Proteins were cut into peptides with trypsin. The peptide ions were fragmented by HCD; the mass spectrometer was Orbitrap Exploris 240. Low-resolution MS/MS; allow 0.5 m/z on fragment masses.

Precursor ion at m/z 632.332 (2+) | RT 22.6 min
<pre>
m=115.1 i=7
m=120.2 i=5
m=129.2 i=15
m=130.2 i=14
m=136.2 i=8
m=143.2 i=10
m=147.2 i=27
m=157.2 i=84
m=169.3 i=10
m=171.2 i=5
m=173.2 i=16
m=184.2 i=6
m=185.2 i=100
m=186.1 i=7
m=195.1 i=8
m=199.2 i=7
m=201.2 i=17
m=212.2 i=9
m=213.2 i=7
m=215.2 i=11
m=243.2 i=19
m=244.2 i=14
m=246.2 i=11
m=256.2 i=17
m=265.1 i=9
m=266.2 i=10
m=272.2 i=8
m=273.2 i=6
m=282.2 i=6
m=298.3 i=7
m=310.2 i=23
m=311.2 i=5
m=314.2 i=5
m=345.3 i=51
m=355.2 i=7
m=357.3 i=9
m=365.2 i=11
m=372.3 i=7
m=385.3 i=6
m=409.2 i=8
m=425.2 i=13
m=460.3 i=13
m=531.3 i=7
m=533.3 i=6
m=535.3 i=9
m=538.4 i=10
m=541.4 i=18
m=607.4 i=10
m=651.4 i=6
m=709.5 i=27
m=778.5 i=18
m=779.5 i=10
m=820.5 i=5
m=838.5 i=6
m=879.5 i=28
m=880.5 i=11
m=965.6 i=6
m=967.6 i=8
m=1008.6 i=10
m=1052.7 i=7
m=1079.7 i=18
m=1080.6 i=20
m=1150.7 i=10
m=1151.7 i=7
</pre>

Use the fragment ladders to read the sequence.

Precursor (2+) at m/z 632.332: neutral mass 1262.649 Da.

y fragments, read from the C-terminus, starting with one water and one proton (19.018):
y1 147.2: +128.2 = K/Q
y2 246.2: +99.0 = V
y3 345.3: +99.1 = V
y4 460.3: +115.0 = D
y5 607.4: +147.1 = F
y7 778.5: +171.1 = a gap (could be G + N, in either order)
y8 879.5: +101.0 = T
y9 1008.6: +129.1 = E
y10 1079.7: +71.1 = A
y11 1150.7: +71.0 = A
Step from the last y ion to MH+: 113.0 = L/I

From the N-terminus, the b series, with one proton (1.007) as its origin:
b2 185.2: +184.2 = a gap (could be A + L/I, or P + S, in either order)
b3 256.2: +71.0 = A
b4 385.3: +129.1 = E

Reading, N- to C-terminus: LAAET[171.1 Da]FDVV(K/Q) (unresolved stretches are given as masses). Read L as L or I.

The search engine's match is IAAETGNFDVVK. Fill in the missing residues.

171.1 Da is GN, whose residues add up to 171.064.
Peptide mass: 1262.651 Da (calculated).

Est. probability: 0.99
Interpreted peaks: b2+ = 185.2; a2+ = 157.2; y3+ = 345.3; y8+ = 879.5; y1+ = 147.2; y10+ = 1079.7; y7+ = 778.5; b3+ = 256.2; y1-H2O+ = 129.2; y4+ = 460.3; y8+ isotope = 880.5; y2+ = 246.2; y5+ = 607.4; y7+ isotope = 779.5; y9+ = 1008.6; y11+ = 1150.7; a4+ = 357.3; y11+ isotope = 1151.7; y10-H2O++ = 531.3; b4+ = 385.3; F immonium = 120.2